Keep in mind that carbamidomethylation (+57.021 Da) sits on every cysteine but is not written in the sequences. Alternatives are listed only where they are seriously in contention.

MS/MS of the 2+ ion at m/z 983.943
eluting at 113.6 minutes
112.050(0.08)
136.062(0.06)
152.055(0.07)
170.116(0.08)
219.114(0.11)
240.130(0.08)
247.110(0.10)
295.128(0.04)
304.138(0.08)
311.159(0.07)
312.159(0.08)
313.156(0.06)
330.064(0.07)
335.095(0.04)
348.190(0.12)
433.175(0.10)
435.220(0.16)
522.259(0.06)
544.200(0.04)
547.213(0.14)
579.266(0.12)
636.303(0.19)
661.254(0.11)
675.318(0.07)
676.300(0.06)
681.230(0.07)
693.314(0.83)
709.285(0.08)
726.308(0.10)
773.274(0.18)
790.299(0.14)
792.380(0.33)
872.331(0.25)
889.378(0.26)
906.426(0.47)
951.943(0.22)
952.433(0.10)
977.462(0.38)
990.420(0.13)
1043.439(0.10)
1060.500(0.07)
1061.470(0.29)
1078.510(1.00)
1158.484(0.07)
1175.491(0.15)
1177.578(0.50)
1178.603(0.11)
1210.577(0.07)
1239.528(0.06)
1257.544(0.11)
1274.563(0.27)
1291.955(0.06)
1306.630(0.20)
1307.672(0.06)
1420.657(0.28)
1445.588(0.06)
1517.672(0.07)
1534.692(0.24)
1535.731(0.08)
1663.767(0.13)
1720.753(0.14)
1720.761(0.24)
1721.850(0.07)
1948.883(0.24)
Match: M(ox)VGENNEVTANVGGGSSSNK (prob. 0.99)
Formula: C76H127N25O34S; Explained intensity: 81%; Protein: Chaperone protein ClpC1, chloroplastic (CLPC1, Q9FI56); Taxon: Arabidopsis thaliana; Measured neutral mass: 1965.871 Da; Residues whose order the peaks leave open: M1-V2, S18-K20
Peak identities: y12 = 1078.510, y8 = 693.314, y13 = 1177.578, y10 = 906.426, y11 = 977.462, y9 = 792.380, b10 = 1061.470, y15 = 1420.657, b12 = 1274.563, b8 = 889.378, b8-NH3 = 872.331, y18 = 1720.761, y16 = 1534.692, parent-CH4SO++ = 951.943, y14 = 1306.630, y7 = 636.303, b7-NH3 = 773.274, y4 = 435.220, b11 = 1175.491, b7 = 790.299, b5 = 547.213, b9 = 990.420, y17 = 1663.767, y3 = 348.190, y6 = 579.266, a2 = 219.114, b6 = 661.254, b12-NH3 = 1257.544, b7-CH4SO = 726.308, b2 = 247.110, b4 = 433.175, b10-H2O = 1043.439, b3 = 304.138, b11-NH3 = 1158.484, y8-H2O = 675.318, y12-H2O = 1060.500, y16-NH3 = 1517.672, y5 = 522.259, y8-NH3 = 676.300

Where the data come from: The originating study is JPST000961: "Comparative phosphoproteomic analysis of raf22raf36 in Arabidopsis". Taxon: Arabidopsis thaliana. The peptides result from digestion with trypsin. MS used: TripleTOF 5600.